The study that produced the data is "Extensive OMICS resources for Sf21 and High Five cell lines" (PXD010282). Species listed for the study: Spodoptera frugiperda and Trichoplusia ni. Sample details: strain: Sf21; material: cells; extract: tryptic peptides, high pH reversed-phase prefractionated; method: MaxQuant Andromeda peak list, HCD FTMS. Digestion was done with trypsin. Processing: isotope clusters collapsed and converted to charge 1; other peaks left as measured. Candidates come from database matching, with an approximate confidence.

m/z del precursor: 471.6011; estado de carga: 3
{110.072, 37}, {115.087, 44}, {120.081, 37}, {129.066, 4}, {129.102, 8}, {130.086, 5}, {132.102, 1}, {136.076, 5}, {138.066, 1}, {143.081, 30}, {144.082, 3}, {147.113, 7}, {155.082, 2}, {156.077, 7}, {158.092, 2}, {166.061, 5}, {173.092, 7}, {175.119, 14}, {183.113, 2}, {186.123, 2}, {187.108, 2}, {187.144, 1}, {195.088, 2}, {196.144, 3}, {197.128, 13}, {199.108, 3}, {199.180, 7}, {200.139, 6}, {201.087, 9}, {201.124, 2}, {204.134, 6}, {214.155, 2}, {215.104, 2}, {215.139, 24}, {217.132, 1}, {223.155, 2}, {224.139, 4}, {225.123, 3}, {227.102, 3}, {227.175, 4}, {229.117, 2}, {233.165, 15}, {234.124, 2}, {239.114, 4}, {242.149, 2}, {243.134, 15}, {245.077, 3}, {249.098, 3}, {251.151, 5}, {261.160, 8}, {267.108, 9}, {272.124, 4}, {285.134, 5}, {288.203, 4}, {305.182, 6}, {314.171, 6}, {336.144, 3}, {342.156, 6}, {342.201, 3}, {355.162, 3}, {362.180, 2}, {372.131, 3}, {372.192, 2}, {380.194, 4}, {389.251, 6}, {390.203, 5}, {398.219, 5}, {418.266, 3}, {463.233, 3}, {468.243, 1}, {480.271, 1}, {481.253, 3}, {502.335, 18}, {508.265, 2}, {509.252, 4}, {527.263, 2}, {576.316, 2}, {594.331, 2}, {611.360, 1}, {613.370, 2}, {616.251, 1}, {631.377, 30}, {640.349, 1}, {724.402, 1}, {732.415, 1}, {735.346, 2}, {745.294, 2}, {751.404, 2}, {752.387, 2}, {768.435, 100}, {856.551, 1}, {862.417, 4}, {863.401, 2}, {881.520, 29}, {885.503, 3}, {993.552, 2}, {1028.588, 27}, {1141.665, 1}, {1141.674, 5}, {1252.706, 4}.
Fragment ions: immonium H 110.072, a2 115.087, immonium F 120.081, b2 143.081, y1-17 158.092, internal AE-28 173.092, y1 175.119, y3-18^2 186.123, internal LT-28 187.144, internal LT-18 197.128, internal AE 201.087, internal LT 215.139, internal IH-28 223.155, internal EI-18 225.123, internal IF-28 233.165, internal HE-28 239.114, internal EI 243.134, internal HE-18 249.098, internal IH 251.151, internal IF 261.160, internal HE 267.108, b3 272.124, y2 288.203, internal AEI 314.171, internal IHE-18 362.180, internal EIF-18 372.192, internal IHE 380.194, y3 389.251, internal EIF 390.203, internal FIH 398.219, y4 502.335, internal FIHE 527.263, y5-18 613.370, y5 631.377, y6-17 751.404, y6 768.435, y7 881.520, y8 1028.588, y9 1141.674, y10-18 1252.706
Match: AAEIFIHELTLR
Chance of being right: 0.99
Other contenders: none found
Mods: none
Calculated mass: 1411.7823 Da
Mass error: -0.6 ppm
Bond coverage: 10 of 11
Neutral mass: 1411.781 Da
Order taken from the database: none